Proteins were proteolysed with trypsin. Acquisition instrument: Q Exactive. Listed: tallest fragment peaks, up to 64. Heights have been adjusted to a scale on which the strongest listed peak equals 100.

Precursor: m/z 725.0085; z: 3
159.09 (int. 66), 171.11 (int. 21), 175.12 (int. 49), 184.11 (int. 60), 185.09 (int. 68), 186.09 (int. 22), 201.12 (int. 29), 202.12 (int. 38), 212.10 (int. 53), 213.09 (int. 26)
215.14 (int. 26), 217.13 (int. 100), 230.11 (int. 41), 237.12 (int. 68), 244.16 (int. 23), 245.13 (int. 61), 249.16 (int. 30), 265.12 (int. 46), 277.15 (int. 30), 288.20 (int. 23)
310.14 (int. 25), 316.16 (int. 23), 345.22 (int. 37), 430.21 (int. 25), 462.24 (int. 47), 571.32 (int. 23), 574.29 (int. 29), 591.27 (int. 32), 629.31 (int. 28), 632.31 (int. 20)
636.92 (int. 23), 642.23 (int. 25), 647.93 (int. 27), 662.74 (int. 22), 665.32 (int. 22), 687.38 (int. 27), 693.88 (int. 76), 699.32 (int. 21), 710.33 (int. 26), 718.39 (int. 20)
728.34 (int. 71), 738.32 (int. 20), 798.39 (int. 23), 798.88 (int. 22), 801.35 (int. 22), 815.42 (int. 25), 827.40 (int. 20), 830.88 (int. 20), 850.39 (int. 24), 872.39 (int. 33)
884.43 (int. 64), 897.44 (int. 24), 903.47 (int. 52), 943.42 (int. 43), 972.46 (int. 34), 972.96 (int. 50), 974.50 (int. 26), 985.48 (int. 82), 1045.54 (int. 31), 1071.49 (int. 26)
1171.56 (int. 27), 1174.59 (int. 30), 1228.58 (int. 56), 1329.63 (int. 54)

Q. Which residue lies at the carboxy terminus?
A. K = lysine.

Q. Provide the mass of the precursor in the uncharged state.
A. 2172.004 Da, which is the difference m/z − 1.00728 multiplied by 3.

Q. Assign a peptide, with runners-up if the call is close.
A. QTPFANGQTGWTGVHEWEK
ID confidence: 99%

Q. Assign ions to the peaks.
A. {"imm. W": 159.09, "a2": 202.12, "b2-18": 212.10, "b2-17": 213.09, "b2": 230.11, "b3-17": 310.14, "int(PFA)": 316.16, "int(PFAN)": 430.21, "y3": 462.24, "y4": 591.27, "y11^2+": 665.32, "y5-18": 710.33, "y5": 728.34, "y6": 827.40, "y15^2+": 850.39, "y7": 884.43, "y17^2+": 972.46, "y17^2+ M+1": 972.96, "y8": 985.48, "y9": 1171.56, "y10": 1228.58, "y11": 1329.63}

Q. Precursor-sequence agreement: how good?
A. Error +0.6 ppm vs. calculated m/z 725.0081.

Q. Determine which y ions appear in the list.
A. y3, y4, y5, y6, y7, y8, y9, y10, y11, y15 and y17.

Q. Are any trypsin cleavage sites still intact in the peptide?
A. No missed sites.

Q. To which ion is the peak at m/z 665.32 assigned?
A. The m/z 665.32 peak is y11^2+, meaning the last 11 residues (TGWTGVHEWEK), charge 2+.